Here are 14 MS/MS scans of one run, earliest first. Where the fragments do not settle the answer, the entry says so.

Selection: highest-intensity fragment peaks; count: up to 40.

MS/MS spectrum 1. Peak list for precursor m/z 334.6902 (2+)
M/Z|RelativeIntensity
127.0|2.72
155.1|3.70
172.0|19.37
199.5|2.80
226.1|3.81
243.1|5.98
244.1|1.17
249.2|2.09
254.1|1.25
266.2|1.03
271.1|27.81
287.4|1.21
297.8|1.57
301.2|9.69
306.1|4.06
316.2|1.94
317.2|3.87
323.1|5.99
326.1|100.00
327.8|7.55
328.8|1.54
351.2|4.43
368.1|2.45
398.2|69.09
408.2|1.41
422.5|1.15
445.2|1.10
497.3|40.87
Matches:
  GNVPGPK - 99%
Source protein: Large ribosomal subunit protein uL3 (rplC, A6QJ92) | Protein positions: 199-205 | Organism: Staphylococcus aureus | Order taken from the database: G5-K7
Matched peaks:
ion	m/z
b2-NH3	155.1
b2	172.0
y4^2	199.5
y2-H2O	226.1
a3	243.1
y5^2	249.2
b3	271.1
y3	301.2
y6^2	306.1
parent-H2O^2	326.1
b4-NH3	351.2
b4	368.1
y4	398.2
y5	497.3

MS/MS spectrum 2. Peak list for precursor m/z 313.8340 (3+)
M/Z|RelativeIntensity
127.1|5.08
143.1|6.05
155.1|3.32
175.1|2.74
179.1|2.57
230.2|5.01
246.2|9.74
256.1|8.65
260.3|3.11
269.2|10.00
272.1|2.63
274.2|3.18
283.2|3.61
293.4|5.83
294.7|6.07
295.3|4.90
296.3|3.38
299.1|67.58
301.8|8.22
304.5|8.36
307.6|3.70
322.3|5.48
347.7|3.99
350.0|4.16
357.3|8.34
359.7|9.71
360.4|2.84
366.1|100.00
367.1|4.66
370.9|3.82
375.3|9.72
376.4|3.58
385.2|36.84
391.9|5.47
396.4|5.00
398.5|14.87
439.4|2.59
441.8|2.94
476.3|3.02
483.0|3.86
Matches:
  GIHEGAEVK - 99%
Source protein: Putative formate dehydrogenase SAV2309 (SAV2309, Q931G2) | Protein positions: 864-872 | Organism: Staphylococcus aureus | Order taken from the database: G1-I2, H3-A6, V8-K9
Matched peaks:
ion	m/z
a2	143.1
y2	246.2
y3-H2O	357.3
y3	375.3
y3 M+1	376.4
y7^2	385.2

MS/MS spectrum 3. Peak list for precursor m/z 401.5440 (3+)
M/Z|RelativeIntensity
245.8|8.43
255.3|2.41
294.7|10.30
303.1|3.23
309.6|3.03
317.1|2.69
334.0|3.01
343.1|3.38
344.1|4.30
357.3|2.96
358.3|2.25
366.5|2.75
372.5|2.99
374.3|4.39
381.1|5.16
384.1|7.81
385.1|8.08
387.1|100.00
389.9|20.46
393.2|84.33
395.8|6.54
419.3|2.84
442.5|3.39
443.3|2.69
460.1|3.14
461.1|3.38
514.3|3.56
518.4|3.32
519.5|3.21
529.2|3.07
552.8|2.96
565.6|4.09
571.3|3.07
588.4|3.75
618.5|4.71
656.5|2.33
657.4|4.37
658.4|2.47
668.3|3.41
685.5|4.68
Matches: no reliable match

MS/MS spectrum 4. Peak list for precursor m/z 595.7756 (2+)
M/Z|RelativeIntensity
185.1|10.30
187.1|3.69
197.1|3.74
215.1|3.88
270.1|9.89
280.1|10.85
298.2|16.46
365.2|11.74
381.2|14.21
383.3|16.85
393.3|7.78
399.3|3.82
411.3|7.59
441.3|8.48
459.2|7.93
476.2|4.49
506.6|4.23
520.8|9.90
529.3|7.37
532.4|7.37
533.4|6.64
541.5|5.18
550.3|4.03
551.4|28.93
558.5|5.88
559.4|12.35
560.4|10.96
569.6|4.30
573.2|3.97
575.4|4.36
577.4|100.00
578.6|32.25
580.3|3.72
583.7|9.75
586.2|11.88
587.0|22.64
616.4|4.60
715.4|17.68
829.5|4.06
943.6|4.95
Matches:
  KIMNEVNNND - 99%
Source protein: 3-methyl-2-oxobutanoate hydroxymethyltransferase (panB, A6QK86) | Protein positions: 263-272 | Organism: Staphylococcus aureus | Order taken from the database: K1-E5, N9-D10
Matched peaks:
ion	m/z
y4	476.2
y5	575.4
parent-H2O^2	587.0
b5	616.4
b6	715.4
b7	829.5
b8	943.6

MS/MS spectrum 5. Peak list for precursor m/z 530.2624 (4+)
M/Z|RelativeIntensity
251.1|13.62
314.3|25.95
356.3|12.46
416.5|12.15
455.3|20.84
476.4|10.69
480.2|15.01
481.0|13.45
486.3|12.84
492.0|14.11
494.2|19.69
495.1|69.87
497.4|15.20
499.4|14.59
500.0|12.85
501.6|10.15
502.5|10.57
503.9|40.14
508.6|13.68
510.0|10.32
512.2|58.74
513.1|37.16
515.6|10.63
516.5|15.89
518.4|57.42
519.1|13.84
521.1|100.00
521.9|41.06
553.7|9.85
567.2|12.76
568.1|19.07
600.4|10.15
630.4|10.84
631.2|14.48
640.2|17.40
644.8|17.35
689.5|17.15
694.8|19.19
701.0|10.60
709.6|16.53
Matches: no confident match

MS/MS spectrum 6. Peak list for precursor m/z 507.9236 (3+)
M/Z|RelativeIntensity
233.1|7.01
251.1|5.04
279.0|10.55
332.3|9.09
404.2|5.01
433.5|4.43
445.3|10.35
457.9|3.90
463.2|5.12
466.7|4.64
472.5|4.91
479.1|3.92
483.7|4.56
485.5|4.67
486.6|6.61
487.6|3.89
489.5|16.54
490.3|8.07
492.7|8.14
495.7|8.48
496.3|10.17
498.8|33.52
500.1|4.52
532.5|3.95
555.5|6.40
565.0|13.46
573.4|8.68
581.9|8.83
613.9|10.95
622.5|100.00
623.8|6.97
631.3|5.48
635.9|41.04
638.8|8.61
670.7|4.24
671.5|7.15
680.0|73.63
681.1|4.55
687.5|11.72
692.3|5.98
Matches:
  YDDEKALNQLGQK - 99%
Source protein: N5-carboxyaminoimidazole ribonucleotide synthase (purK, Q99V32) | Protein positions: 58-70 | Organism: Staphylococcus aureus | Order taken from the database: E4-L7, G11-K13
Matched peaks:
ion	m/z
a2	251.1
y3	332.3
y4	445.3
y10^2	565.0
y5	573.4
y11^2	622.5
y12^2	680.0
y6	687.5

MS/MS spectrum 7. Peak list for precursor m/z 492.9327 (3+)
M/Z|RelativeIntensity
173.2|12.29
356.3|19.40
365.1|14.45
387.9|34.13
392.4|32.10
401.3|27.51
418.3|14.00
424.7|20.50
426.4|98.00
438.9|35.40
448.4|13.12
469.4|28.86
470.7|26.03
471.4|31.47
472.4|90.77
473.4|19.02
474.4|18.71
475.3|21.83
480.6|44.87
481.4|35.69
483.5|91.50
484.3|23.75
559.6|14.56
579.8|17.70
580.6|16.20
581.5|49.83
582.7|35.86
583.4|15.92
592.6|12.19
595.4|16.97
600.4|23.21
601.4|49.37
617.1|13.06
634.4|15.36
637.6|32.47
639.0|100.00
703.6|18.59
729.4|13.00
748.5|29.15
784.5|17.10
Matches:
  AEDRKEFEALLR - 99%
Source protein: Carbamoyl phosphate synthase large chain (carB, A6QGA4) | Protein positions: 664-675 | Organism: Staphylococcus aureus | Order taken from the database: R4-K5, L11-R12
Matched peaks:
ion	m/z
a2	173.2
b6-H2O^2	356.3
y9^3	387.9
y3	401.3
y10^3	426.4
b7^2	438.9
y11^3	469.4
y4	472.4
y4 M+1	473.4
y9^2	581.5
y5-H2O	583.4
b10^2	595.4
b5	600.4
y5	601.4
y10^2	639.0
y11^2	703.6
b6	729.4
y6	748.5

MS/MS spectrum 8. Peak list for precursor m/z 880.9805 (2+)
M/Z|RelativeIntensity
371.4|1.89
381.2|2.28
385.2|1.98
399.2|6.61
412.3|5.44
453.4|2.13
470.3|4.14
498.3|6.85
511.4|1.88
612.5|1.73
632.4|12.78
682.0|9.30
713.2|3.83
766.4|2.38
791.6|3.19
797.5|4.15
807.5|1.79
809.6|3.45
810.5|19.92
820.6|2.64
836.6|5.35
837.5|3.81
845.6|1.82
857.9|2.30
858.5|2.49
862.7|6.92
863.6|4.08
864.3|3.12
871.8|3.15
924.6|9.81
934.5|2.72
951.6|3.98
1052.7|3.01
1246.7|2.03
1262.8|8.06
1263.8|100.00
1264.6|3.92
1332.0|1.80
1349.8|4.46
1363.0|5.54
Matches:
  ALILLPGWSQSAAMFR - 65%
  NPFYRIVVADARSPR - 10%
  none of these - 25%
The evidence is split between these peptides.
Matched peaks (first sequence):
ion	m/z
y3	453.4
y6	682.0
y7	810.5
b8	864.3
b9	951.6

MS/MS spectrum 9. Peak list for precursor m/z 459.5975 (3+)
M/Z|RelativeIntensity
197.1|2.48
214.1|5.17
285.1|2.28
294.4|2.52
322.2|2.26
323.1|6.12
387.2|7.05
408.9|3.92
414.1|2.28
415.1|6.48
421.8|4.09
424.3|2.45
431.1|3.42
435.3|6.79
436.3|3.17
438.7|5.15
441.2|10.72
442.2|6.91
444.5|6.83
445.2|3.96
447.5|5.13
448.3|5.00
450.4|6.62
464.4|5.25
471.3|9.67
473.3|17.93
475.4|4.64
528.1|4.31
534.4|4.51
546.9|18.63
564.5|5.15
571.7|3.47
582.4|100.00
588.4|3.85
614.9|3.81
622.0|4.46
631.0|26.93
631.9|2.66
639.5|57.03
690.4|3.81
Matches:
  VNAFEEVLTVKK - 99%
Source protein: Pyridine nucleotide-disulphide oxidoreductase (NWMN_1388, A0A0H3K8L5) | Protein positions: 91-102 | Organism: Staphylococcus aureus | Order taken from the database: T9-K12
Matched peaks:
ion	m/z
b2	214.1
b3	285.1
y7^2	408.9
y8^2	473.3
y4	475.4
y9^2	546.9
y10^2	582.4
y5	588.4
y11^2	639.5
b6	690.4

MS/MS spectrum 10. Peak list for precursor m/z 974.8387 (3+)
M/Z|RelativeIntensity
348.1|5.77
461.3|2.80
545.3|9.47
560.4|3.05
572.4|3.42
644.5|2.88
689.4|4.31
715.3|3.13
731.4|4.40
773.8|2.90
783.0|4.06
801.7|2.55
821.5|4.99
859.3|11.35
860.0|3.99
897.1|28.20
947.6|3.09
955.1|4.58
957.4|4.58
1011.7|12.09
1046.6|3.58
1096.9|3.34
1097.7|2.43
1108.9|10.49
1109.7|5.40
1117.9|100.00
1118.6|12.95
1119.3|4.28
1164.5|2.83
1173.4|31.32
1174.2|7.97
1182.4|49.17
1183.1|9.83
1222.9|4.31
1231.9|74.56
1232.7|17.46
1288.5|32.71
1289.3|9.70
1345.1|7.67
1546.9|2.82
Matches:
  AYLLVEPDLTFDKNEKVTDVEGEVAK - 90%
Order taken from the database: A1-Y2, P7-D8, T10-D12, K13-K16, T18-D19, V20-K26
Matched peaks:
ion	m/z
b3	348.1
b4	461.3
b5	560.4
b6	689.4
y7	731.4
y14^2	773.8
y22^3	821.5
y23^3	859.3
y24^3	897.1
y9	947.6
y17^2	955.1
y18^2	1011.7
y10	1046.6
y20-H2O^2 or y20-NH3^2	1108.9
y20^2	1117.9
y21-H2O^2 or y21-NH3^2	1173.4
y21^2	1182.4
y22^2	1231.9
y23^2	1288.5

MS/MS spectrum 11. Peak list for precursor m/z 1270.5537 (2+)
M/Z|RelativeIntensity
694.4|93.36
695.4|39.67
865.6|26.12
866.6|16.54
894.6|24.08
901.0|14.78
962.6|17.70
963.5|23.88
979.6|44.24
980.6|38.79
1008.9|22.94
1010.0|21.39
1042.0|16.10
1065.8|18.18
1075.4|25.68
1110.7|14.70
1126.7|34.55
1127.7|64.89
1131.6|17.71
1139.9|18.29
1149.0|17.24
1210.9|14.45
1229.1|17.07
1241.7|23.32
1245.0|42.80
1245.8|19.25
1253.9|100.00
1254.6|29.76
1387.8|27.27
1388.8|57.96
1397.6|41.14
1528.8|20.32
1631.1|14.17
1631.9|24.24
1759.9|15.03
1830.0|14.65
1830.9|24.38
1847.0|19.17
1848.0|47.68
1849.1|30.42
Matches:
  MNFNQFENQNFFNGNPSDTFK - 90%
Order taken from the database: M1-Q9, N10-F11, G14-N15, P16-K21
Matched peaks:
ion	m/z
y6	694.4
y6 M+1	695.4
y8	865.6
y8 M+1	866.6
b7-NH3	894.6
y9-NH3	962.6
y9	979.6
y18-H2O^2	1065.8
y10	1126.7
y12	1387.8
b15	1847.0

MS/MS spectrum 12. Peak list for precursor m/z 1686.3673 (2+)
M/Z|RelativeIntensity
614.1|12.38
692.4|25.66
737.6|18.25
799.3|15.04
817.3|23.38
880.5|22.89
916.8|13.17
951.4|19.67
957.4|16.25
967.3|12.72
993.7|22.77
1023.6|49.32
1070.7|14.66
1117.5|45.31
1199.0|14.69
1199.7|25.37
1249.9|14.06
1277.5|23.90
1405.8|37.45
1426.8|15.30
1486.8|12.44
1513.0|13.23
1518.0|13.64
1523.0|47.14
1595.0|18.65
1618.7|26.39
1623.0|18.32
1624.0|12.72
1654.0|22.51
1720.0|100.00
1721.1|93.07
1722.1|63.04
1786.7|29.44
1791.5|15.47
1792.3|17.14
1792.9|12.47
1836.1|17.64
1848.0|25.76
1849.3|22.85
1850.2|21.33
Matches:
  ANSNLLNGVTVDYYGAPTPVQQLASINVPEAR - 60%
  none of these - 40%
Matched peaks:
ion	m/z
b10-NH3	967.3
y15	1623.0
y15 M+1	1624.0
y16	1720.0
y16 M+1	1721.1
y18	1848.0

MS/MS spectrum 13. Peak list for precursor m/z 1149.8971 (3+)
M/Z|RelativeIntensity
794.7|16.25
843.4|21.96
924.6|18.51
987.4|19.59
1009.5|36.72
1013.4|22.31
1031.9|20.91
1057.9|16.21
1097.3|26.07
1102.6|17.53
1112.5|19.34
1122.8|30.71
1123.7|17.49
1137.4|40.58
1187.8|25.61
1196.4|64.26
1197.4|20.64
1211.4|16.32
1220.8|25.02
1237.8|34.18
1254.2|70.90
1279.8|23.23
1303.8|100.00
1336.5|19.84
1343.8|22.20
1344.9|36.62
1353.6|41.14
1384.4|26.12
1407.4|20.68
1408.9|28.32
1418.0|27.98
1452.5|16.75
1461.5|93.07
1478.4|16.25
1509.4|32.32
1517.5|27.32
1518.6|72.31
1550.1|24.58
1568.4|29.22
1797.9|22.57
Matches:
  LAETLSEVVDTPMHQVNC(cam)SVDLDTESLLGFK - 90%
Source protein: Uncharacterized protein SAV1409 (SAV1409, Q99U78) | Protein positions: 40-70 | Organism: Staphylococcus aureus | Order taken from the database: A2-T4, L5-V8, V9-D10, T11-M13, H14-C18, S19-V20, D23-K31
Matched peaks:
ion	m/z
b8	843.4
b9-H2O or b17-NH3^2	924.6
y9	1009.5
b18^2	1013.4
y18^2	1031.9
b10	1057.9
y19^2 or b20-H2O^2	1097.3
y30^3	1112.5
y10	1122.8
y10 M+1	1123.7
y21^2	1196.4
b22-H2O^2	1211.4
y11	1237.8
y24-H2O^2	1343.8
y27^2	1517.5

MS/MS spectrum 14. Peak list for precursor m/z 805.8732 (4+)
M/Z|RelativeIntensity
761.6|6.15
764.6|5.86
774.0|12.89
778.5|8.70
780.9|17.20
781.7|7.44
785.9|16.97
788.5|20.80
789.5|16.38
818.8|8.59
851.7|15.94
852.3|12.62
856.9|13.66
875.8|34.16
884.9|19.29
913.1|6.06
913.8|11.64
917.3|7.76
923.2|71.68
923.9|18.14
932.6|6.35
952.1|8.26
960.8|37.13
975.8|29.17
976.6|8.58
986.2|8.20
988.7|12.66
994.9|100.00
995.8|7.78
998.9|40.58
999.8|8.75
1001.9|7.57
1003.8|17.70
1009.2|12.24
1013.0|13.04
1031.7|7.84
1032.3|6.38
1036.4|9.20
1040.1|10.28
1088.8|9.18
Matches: no peptide assigned

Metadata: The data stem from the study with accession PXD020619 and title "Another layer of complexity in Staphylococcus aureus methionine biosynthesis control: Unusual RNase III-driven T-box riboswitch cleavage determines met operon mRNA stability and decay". The sample material stems from Staphylococcus aureus subsp. aureus str. Newman. Protease: trypsin. Peptides were fragmented with CID. Low-resolution MS/MS; allow 0.5 m/z on fragment masses.